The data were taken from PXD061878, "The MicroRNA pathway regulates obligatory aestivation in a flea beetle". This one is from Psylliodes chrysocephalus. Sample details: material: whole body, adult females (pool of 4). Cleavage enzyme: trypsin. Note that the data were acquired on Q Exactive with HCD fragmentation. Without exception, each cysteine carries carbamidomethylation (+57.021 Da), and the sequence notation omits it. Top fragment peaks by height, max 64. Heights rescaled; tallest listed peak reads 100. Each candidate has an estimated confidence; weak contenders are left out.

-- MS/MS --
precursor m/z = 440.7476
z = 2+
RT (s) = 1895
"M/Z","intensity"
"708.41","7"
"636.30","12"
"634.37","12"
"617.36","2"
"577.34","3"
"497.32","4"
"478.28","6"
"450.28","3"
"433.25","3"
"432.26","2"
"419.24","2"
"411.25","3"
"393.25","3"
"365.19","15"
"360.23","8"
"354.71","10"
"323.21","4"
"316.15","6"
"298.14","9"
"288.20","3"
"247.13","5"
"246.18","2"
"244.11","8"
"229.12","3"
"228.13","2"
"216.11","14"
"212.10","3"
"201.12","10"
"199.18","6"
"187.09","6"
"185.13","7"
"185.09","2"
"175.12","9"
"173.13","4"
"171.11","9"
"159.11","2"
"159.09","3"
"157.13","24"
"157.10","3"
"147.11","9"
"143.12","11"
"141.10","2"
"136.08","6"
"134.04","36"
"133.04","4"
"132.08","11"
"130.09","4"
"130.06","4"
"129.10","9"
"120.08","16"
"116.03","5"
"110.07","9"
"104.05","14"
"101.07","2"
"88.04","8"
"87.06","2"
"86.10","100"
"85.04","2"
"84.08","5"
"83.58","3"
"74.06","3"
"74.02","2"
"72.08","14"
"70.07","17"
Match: LNHIVGLD [75%]; or INHIVGLD [20%]
The sequence fits with Ile and with Leu.
Explained peaks, taking the likeliest candidate:
134.04 → y1
247.13 → y2
228.13 → b2
365.19 → b3
478.28 → b4
577.34 → b5
634.37 → b6
116.03 → y1-H2O
229.12 → y2-H2O
450.28 → a4
72.08 → V immonium
86.10 → L/I immonium
87.06 → N immonium
88.04 → D immonium
110.07 → H immonium